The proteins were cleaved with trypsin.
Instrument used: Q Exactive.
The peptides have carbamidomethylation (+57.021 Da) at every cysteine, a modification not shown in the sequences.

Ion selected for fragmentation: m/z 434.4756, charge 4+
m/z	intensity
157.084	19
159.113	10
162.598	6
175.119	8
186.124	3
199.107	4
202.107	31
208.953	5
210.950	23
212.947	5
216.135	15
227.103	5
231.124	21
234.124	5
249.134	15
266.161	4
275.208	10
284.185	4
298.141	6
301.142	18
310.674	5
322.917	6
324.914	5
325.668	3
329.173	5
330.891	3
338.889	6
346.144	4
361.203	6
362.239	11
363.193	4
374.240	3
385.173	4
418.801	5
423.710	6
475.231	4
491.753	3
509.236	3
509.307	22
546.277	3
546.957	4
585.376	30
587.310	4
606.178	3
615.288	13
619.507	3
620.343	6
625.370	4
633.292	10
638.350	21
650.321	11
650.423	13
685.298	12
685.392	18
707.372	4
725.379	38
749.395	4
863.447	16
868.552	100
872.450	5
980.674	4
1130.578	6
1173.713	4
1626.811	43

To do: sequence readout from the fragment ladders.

Converting the precursor at m/z 434.4756 (4+) to neutral mass gives 1733.873 Da.

Beginning at water plus a proton (19.018), read the y ions from the C-terminus:
y2 275.208: +256.190 = possibly K + K
y3 362.239: +87.031 = S
y4 509.307: +147.068 = F
y5 638.350: +129.043 = E
y6 725.379: +87.029 = S
y7 872.450: +147.071 = F
Gap from the last y ion to MH+: 862.43 = a stretch that the mass alone does not identify

The b ions, taken from the N-terminus, build up from a proton (1.007):
b2 266.161: +265.154 = perhaps H + K (order unknown)
b(n) 650.321: +384.160 = a stretch that the mass alone does not identify
b(n) 749.395: +99.074 = V
b(n) 863.447: +114.052 = N

Putting the steps together: [gap 265.154][gap 384.160]VNFSEFS[gap 256.190]. This is not a full sequence.

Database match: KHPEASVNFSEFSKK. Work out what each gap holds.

265.154: KH, 265.154 by calculation
384.160: PEAS, 384.164 by calculation
256.190: KK, 256.190 by calculation
Total: 1733.874 Da calculated, 1733.873 Da from the precursor.

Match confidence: high, 99%
Ion assignments:
* 275.21 = y2
* 362.24 = y3
* 509.31 = y4
* 638.35 = y5
* 725.38 = y6
* 363.19 = y6++
* 872.45 = y7
* 266.16 = b2
* 650.32 = b6
* 325.67 = b6++
* 749.40 = b7
* 863.45 = b8
* 620.34 = y5-H2O
* 310.67 = y5-H2O++
* 707.37 = y6-H2O
* 249.13 = b2-NH3
* 475.23 = b4-NH3
* 633.29 = b6-NH3
* 423.71 = b8-NH3++
* 298.14 = PEA internal
* 385.17 = PEAS internal